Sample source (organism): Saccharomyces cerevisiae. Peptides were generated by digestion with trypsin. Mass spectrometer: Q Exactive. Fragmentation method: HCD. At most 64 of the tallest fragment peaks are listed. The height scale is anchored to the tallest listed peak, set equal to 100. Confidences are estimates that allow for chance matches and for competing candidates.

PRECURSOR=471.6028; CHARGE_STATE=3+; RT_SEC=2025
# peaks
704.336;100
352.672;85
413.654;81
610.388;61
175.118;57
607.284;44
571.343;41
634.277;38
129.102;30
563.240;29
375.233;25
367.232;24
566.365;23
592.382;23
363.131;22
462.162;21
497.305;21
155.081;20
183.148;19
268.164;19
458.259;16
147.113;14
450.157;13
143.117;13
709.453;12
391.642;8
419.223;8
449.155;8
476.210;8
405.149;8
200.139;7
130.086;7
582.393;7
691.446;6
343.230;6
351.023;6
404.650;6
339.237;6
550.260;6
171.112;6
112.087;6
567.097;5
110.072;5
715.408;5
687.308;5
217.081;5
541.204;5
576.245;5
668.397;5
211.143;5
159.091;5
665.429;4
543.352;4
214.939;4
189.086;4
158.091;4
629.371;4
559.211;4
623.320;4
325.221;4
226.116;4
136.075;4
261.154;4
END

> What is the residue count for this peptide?
14 amino acid residues.

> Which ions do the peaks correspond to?
147.113	y1
261.154	y2
419.223	y4
550.260	y5
607.284	y6
704.336	y7
352.672	y7 2+
343.230	b3
497.305	b5
610.388	b6
709.453	b7
129.102	y1-H2O
130.086	y1-NH3
687.308	y7-NH3
325.221	b3-H2O
592.382	b6-H2O
691.446	b7-H2O
582.393	a6
268.164	int(IPG)
367.232	int(PGLV)

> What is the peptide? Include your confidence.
{"KTIPGLVPGMSANK": 0.99}

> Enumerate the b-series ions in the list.
b3, b5, b6 and b7.

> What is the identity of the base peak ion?
Assignment for m/z 704.336: y7, i.e. the last 7 residues (PGMSANK), charge 1+.

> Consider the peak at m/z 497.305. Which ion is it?
Identity of m/z 497.305: b5 - the first 5 residues (KTIPG), charge 1+.

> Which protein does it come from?
Eukaryotic translation initiation factor 2A (YGR054W, P53235), residues 532 to 545.